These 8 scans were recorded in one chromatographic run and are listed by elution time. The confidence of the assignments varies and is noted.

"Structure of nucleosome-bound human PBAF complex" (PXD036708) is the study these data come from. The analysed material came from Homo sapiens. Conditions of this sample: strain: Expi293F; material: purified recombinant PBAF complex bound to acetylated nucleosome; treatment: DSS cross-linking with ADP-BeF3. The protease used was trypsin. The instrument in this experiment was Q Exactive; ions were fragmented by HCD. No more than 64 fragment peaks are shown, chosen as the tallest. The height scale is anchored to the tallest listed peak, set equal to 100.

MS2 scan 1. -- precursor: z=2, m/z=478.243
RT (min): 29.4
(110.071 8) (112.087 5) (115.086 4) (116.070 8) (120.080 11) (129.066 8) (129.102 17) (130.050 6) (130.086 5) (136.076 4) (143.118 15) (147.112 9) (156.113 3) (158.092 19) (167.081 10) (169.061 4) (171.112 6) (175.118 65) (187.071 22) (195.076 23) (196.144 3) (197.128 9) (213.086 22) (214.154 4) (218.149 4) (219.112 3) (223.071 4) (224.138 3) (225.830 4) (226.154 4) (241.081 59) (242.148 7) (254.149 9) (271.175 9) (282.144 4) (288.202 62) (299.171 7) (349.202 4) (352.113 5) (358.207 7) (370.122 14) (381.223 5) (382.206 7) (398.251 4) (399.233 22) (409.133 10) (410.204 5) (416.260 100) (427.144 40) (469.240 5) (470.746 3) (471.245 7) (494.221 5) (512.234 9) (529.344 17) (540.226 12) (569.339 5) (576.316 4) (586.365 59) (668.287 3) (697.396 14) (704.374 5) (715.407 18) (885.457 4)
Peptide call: EE(-h2o)EGLQLR 35%; or EE(-h2o)EGIQLR 35%; or E(-h2o)EEGLQLR 25%
Identified fragments, assuming the first:
416.26 → y3
175.12 → y1
288.20 → y2
586.37 → y5
241.08 → b2
427.14 → b4
187.07 → internal-EG
399.23 → y3-NH3
213.09 → a2
158.09 → y1-NH3
715.41 → y6
529.34 → y4
143.12 → internal-GL-CO
697.40 → y6-H2O
370.12 → b3
540.23 → b5
409.13 → b4-H2O
512.23 → a5
271.18 → y2-NH3
358.21 → y6++
299.17 → internal-GLQ
242.15 → internal-LQ
171.11 → internal-GL
469.24 → precursor-H2O++
112.09 → Imm-R-NH3
569.34 → y5-NH3
352.11 → b3-H2O
398.25 → y3-H2O
349.20 → y6-H2O++
223.07 → b2-H2O
214.15 → internal-LQ-CO
169.06 → internal-EG-H2O
668.29 → b6

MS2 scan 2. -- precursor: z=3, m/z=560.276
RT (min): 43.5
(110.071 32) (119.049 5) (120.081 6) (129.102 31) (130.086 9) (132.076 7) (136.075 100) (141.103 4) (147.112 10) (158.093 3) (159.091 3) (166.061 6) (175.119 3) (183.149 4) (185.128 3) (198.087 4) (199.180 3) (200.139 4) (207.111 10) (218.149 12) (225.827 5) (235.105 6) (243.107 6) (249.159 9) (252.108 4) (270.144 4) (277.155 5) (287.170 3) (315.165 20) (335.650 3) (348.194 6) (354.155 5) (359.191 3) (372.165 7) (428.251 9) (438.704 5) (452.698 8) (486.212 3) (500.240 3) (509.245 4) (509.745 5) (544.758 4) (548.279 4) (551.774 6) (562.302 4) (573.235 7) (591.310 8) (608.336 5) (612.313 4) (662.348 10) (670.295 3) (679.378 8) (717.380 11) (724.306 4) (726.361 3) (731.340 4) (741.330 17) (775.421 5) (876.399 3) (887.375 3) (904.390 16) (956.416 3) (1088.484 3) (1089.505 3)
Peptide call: AYHNSPAYLAYIN(-nh3)AK 75%
Identified fragments:
136.08 → Imm-Y
110.07 → Imm-H
129.10 → y1-H2O
315.17 → y3
741.33 → b7
904.39 → b8
218.15 → y2
147.11 → y1
662.35 → y6
207.11 → a2
428.25 → y4
249.16 → internal-YL-CO
130.09 → y1-NH3
452.70 → b8++
591.31 → y5
372.17 → b3
573.24 → b5
235.11 → b2
775.42 → y7
509.75 → b9++ iso1
277.16 → internal-YL
354.16 → b3-H2O
252.11 → internal-HN
509.25 → b9++
544.76 → b10++
724.31 → b7-NH3
731.34 → b13++
200.14 → y2-H2O
500.24 → b9-H2O++
185.13 → internal-LA
670.30 → b6
335.65 → b6++
486.21 → b4
887.38 → b8-NH3
876.40 → a8

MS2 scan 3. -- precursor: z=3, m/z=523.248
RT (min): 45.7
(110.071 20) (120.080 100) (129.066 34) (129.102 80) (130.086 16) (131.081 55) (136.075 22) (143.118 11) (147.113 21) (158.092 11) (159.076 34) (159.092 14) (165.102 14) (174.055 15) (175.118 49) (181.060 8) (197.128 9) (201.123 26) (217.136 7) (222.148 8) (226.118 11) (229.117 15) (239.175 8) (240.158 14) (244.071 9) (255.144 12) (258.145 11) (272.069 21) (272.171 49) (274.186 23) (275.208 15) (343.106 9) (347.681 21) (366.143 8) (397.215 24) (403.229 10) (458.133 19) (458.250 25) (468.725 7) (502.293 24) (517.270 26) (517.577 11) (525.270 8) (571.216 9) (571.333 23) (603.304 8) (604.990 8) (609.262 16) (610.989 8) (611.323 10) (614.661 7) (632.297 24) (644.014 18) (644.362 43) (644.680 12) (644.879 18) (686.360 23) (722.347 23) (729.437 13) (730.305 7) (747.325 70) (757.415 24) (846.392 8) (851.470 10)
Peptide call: FW(diox)KDIVDDNEVR 90%
Identified fragments:
120.08 → Imm-F
747.33 → y6
175.12 → y1
517.27 → y4
632.30 → y5
722.35 → b5
274.19 → y2
609.26 → b4
159.09 → Imm-W
517.58 → precursor-NH3+++
158.09 → y1-NH3
403.23 → y3
846.39 → y7
366.14 → b2
468.73 → b7++

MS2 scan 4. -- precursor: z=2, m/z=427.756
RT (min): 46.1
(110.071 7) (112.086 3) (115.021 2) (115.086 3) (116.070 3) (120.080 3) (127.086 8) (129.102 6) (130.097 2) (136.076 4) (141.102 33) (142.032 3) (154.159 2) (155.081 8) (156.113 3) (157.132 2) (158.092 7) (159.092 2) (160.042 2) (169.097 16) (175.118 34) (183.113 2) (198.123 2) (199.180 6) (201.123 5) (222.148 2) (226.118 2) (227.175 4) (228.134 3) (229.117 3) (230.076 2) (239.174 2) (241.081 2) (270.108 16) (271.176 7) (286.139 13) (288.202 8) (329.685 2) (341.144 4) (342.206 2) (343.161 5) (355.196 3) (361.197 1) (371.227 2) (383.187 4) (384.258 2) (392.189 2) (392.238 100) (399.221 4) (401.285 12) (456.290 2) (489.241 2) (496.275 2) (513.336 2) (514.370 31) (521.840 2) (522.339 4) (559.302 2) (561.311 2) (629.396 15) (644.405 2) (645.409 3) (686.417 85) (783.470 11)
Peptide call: no peptide assigned

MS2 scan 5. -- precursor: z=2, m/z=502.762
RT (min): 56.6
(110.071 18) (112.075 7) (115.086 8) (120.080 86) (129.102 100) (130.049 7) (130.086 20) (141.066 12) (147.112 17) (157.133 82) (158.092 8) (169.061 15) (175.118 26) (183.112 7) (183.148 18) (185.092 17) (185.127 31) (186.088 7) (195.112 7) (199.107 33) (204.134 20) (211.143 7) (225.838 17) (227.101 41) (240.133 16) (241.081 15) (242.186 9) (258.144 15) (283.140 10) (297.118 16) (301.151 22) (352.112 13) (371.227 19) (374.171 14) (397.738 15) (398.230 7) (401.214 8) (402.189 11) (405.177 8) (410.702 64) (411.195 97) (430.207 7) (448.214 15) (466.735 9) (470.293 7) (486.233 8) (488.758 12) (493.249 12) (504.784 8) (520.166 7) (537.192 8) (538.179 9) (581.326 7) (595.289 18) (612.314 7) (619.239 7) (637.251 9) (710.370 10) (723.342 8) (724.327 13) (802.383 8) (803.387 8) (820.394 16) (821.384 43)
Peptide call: ALPE(-h2o)FFNGK 90%
Identified fragments:
129.10 → y1-H2O
120.08 → Imm-F
157.13 → a2
410.70 → y7++
185.13 → b2
301.15 → y3-NH3
204.13 → y2
130.09 → y1-NH3
595.29 → y5-NH3
147.11 → y1
820.39 → y7
448.21 → y4-NH3
402.19 → y7-NH3++
723.34 → y6
803.39 → y7-H2O iso1
802.38 → y7-H2O
612.31 → y5

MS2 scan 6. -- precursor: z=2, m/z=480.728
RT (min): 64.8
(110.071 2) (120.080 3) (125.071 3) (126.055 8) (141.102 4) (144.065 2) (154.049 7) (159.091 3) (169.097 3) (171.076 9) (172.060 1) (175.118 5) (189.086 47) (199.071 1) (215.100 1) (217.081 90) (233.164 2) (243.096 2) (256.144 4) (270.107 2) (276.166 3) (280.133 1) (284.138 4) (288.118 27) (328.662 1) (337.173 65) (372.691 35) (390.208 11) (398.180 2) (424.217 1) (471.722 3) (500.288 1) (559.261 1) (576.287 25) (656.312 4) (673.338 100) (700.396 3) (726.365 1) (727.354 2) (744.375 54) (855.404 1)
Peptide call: SEAPWNTR 99%
Identified fragments:
673.34 → y5
217.08 → b2
337.17 → y5++
744.38 → y6
189.09 → a2
372.69 → y6++
288.12 → b3
576.29 → y4
390.21 → y3
175.12 → y1
284.14 → internal-PW
256.14 → internal-PW-CO
656.31 → y5-NH3
141.10 → internal-AP-CO
276.17 → y2
471.72 → precursor-H2O++
169.10 → internal-AP
159.09 → Imm-W
398.18 → internal-PWN
270.11 → b3-H2O
727.35 → y6-NH3
559.26 → y4-NH3
199.07 → b2-H2O
726.37 → y6-H2O
280.13 → y4-NH3++
855.40 → y7-H2O
328.66 → y5-NH3++

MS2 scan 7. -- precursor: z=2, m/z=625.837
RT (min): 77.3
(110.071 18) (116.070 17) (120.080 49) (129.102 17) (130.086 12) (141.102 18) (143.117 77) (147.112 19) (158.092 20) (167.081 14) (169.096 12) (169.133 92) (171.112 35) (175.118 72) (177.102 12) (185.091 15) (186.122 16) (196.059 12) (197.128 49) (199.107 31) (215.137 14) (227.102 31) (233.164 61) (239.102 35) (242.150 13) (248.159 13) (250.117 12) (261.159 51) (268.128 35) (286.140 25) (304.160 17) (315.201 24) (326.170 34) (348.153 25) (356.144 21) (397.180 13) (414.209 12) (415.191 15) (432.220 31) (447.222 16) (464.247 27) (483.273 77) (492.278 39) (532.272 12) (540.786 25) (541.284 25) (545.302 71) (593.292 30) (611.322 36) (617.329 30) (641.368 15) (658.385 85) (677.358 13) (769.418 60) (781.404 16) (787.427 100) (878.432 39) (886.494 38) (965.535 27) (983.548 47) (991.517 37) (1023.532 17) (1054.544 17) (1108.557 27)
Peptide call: GLD(-h2o)PVEILQER 90%
Identified fragments:
787.43 → y6
169.13 → internal-PV-CO
658.39 → y5
143.12 → a2
483.27 → y8-H2O++
175.12 → y1
545.30 → y4
769.42 → y6-H2O
197.13 → internal-PV
983.55 → y8
492.28 → y8++
886.49 → y7
268.13 → b3
171.11 → b2
326.17 → internal-PVE
432.22 → y3
593.29 → b6
617.33 → precursor-NH3++
464.25 → b5
965.54 → y8-H2O
541.28 → y9++ iso1
540.79 → y9++
158.09 → y1-NH3
304.16 → y2
415.19 → y3-NH3
242.15 → internal-LQ
414.21 → y3-H2O
532.27 → y9-NH3++
250.12 → b3-H2O

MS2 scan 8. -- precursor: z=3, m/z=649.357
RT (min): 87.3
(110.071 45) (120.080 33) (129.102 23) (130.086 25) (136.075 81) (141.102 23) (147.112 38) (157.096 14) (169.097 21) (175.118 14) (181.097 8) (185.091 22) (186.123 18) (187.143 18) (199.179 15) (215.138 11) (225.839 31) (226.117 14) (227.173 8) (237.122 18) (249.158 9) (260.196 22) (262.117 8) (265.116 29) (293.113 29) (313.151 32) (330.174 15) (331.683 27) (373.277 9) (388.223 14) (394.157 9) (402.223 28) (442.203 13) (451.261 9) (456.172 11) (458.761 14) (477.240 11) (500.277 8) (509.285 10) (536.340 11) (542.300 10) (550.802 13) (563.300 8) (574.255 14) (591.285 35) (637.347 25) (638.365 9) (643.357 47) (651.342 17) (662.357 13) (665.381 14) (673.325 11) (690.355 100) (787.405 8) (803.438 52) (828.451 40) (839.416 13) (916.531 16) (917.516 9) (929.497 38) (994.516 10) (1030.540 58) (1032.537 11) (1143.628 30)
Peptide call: SGK(cam)FNVLLTTYEYIIK 35%; or (cam)-SGKFNVLLTTYEYIIK 35%
The site of the modification is ambiguous.
Identified fragments, assuming the first:
690.36 → b6
136.08 → Imm-Y
1030.54 → y8
803.44 → b7
643.36 → precursor-H2O+++
828.45 → y6
147.11 → y1
929.50 → y7
591.29 → b5
120.08 → Imm-F
313.15 → b3-NH3
1143.63 → y9
293.11 → internal-YE
265.12 → internal-TY
402.22 → b7++
130.09 → y1-NH3
129.10 → y1-H2O
260.20 → y2
237.12 → internal-TY-CO
187.14 → y3++
916.53 → b8
330.17 → b3
199.18 → internal-LL-CO
458.76 → b8++
574.26 → b5-NH3
665.38 → y5
662.36 → a6
550.80 → b10-H2O++
536.34 → y4
456.17 → internal-YEY
215.14 → internal-LT
477.24 → b4
673.33 → b6-NH3
509.29 → b9++
394.16 → internal-TYE
373.28 → y3
227.17 → internal-LL
262.12 → internal-FN
500.28 → b9-H2O++
787.41 → b13++